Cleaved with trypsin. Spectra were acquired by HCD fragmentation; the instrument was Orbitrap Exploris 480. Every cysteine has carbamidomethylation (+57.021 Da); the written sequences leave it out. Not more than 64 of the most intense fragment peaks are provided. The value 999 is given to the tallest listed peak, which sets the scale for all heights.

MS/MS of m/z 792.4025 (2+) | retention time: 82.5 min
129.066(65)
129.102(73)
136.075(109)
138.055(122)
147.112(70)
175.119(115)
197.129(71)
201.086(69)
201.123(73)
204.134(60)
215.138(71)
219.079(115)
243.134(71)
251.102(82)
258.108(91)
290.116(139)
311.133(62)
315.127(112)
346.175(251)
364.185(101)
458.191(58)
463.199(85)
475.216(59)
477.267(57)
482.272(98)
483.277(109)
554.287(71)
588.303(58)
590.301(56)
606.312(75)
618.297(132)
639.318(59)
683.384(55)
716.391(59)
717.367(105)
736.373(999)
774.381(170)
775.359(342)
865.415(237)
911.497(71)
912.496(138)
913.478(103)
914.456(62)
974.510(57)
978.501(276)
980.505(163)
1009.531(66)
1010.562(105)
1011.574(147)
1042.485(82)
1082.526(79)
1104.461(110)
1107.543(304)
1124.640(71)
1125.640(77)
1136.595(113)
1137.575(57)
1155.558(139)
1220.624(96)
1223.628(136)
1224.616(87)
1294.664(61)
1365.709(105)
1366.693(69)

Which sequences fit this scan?
YSLLELEPPEHTR (confidence 99%)

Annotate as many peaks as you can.
175.12 = y1 | 639.32 = y5 | 736.37 = y6 | 865.42 = y7 | 978.50 = y8 | 1107.54 = y9 | 1220.62 = y10 | 251.10 = b2 | 364.19 = b3 | 477.27 = b4 | 606.31 = b5 | 346.18 = b3-H2O | 588.30 = b5-H2O | 136.08 = imm Y

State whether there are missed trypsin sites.
None present.

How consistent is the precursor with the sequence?
From the calculated m/z, 792.4068, an error of -5.5 ppm follows.

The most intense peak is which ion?
m/z 736.373 is assigned as y6, that is, the last 6 residues (PPEHTR), charge 1+.

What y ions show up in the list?
y1, y5, y6, y7, y8, y9 and y10.